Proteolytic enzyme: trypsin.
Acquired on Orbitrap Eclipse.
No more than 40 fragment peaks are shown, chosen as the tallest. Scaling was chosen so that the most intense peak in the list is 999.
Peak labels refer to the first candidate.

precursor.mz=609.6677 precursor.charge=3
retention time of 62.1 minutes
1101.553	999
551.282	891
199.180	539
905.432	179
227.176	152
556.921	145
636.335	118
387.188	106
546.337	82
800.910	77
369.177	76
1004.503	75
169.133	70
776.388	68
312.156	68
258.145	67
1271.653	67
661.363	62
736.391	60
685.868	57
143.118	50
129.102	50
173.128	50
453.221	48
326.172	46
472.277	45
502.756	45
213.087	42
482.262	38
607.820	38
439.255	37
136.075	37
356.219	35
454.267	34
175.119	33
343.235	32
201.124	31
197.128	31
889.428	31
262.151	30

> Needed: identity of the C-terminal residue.
Arginine, R.

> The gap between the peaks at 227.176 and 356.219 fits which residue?
Spacing 129.043 -> glutamate (E), residue mass 129.043.

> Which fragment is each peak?
169.13 -> int(PV-CO), 173.13 -> int(TV-CO), 175.12 -> y1, 197.13 -> int(PV), 199.18 -> a2, 201.12 -> int(TV), 227.18 -> b2, 258.15 -> int(TVG), 326.17 -> int(PVE), 356.22 -> b3, 387.19 -> int(ETVG), 439.26 -> b4-H2O, 453.22 -> y8++, 502.76 -> y9++, 546.34 -> y5, 551.28 -> y10++, 607.82 -> y11++, 636.34 -> y12++, 661.36 -> y6, 685.87 -> y13++, 736.39 -> y14++, 776.39 -> y7, 800.91 -> y15++, 905.43 -> y8, 1004.50 -> y9, 1101.55 -> y10, 1271.65 -> y12

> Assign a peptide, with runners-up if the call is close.
* LIETVGIPVEDDKGSVR: near certain, 99%

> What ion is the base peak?
The signal at m/z 1101.553 corresponds to y10, namely the last 10 residues (PVEDDKGSVR), charge 1+.

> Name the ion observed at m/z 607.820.
Ion: y11++. m/z: 607.820. Corresponds to the last 11 residues (IPVEDDKGSVR), charge 2+.